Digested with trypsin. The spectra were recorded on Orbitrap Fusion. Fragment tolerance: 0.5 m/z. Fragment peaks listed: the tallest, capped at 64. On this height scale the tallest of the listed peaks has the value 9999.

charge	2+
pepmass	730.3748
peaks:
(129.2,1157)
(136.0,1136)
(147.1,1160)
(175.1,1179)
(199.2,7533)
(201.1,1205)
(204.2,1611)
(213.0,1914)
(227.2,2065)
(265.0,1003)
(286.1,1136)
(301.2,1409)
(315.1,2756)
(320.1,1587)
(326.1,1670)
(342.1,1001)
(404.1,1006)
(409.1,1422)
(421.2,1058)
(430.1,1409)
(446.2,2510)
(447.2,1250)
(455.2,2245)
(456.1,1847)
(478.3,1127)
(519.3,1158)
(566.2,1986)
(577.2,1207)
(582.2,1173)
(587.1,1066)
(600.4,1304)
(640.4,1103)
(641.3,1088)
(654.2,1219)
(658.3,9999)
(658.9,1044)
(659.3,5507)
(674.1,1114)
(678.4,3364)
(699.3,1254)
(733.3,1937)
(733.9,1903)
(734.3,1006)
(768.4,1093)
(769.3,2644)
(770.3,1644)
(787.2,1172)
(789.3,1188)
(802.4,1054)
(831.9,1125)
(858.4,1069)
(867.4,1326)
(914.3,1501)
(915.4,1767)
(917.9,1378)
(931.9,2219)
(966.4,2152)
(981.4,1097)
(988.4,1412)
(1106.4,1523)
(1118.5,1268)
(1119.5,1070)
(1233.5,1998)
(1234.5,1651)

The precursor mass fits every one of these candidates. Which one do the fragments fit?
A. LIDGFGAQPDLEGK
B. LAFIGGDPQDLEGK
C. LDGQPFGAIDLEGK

A - LIDGFGAQPDLEGK.

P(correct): 0.99
Annotation:
| m/z | ion |
|---|---|
| 147.1 | y1+ |
| 199.2 | a2+ |
| 204.2 | y2+ |
| 227.2 | b2+ |
| 315.1 | y3-H2O+ |
| 342.1 | b3+ |
| 446.2 | y4+ |
| 658.3 | y6+ |
| 768.4 | y7-H2O+ |
| 769.3 | y7-NH3+ |
| 770.3 | y7-NH3+ M+1 |
| 802.4 | b8+ |
| 914.3 | y9+ |
| 1118.5 | y11+ |
| 1119.5 | y11+ M+1 |
| 1233.5 | y12+ |
| 1234.5 | y12+ M+1 |